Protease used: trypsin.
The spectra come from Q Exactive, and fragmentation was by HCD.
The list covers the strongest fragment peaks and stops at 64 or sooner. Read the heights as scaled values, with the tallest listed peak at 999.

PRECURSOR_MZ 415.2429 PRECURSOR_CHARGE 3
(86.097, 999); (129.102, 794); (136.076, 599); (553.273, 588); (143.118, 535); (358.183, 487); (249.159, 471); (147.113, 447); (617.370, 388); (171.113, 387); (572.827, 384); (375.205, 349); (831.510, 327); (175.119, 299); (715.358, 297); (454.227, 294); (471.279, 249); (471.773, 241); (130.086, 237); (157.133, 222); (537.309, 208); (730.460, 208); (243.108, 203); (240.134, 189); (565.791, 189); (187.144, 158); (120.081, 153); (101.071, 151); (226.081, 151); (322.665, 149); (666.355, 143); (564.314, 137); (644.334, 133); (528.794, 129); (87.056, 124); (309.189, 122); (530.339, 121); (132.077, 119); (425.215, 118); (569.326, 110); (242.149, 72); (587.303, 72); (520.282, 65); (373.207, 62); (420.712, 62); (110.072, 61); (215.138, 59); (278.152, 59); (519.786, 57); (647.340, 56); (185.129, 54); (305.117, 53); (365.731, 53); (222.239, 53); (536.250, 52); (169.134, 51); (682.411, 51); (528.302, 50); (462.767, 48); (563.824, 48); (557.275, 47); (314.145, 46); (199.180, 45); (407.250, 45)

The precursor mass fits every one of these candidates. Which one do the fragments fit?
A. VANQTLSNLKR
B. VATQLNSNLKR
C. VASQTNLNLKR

(A)

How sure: confident
Labelled peaks: {"imm. L/I": 86.097, "a2": 143.118, "y5": 617.370, "b2": 171.113, "y10++": 572.827, "y7": 831.510, "y1": 175.119, "y8-H2O++": 471.279, "y8-NH3++": 471.773, "y9++": 537.309, "y6": 730.460, "imm. Q": 101.071, "y10-NH3++": 564.314, "y9-NH3++": 528.794, "imm. N": 87.056, "y5++": 309.189, "y4": 530.339, "y6++": 365.731, "y9-H2O++": 528.302, "y10-H2O++": 563.824, "internal ANQ": 314.145, "y7-H2O++": 407.250}